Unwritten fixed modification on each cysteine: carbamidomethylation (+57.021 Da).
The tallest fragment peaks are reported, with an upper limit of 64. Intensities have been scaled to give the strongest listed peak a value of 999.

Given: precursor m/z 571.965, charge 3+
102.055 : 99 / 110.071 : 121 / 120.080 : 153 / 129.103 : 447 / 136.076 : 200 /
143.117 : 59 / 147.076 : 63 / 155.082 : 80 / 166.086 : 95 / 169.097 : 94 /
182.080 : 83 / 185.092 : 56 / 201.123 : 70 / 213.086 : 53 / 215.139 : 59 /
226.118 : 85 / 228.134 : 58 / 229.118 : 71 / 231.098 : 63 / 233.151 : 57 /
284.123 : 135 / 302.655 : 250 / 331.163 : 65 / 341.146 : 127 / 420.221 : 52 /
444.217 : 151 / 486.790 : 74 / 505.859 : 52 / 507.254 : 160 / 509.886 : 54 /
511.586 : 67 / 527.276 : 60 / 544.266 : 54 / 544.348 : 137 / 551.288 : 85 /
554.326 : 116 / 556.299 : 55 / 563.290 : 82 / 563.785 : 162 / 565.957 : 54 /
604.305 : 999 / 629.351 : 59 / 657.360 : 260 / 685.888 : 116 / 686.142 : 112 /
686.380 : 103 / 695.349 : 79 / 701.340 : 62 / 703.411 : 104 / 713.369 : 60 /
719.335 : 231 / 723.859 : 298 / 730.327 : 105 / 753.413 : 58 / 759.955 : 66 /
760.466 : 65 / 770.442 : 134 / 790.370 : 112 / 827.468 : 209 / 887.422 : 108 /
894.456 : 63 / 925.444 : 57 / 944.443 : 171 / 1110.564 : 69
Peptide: KNTEALLGPADPSASSR 0.99
Mods: none | Molecular formula: C71H120N22O27 | Calculated mass: 1712.8693 Da | Bonds covered: 9 of 16 | Source protein: IQ domain-containing protein N (IQCN, Q9H0B3) | Protein positions: 1157-1173 | Species: Homo sapiens | Termini: one end was not made by the enzyme
Assigned peaks: {"Imm-E": 102.055, "internal GP": 155.082, "internal PA": 169.097, "internal PS": 185.092, "internal DP": 213.086, "b2-17": 226.118, "internal TE": 231.098, "internal PAD": 284.123, "y6^2": 302.655, "internal GPAD": 341.146, "y4": 420.221, "y9^2": 444.217, "y5": 507.254, "b5": 544.266, "precursor-18^3": 565.957, "y6": 604.305, "b6": 657.360, "y7": 719.335, "b7-17": 753.413, "b7": 770.442, "y8": 790.370, "b8": 827.468, "y9": 887.422, "y10": 944.443}

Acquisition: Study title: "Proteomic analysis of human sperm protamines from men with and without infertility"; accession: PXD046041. Biological source: Homo sapiens. Sample conditions: material: sperm; extract: acid-extracted protamines, gel bands of protamine 1 and 2. The digesting enzyme was chymotrypsin. Measurements were performed with Orbitrap Fusion Lumos as the instrument.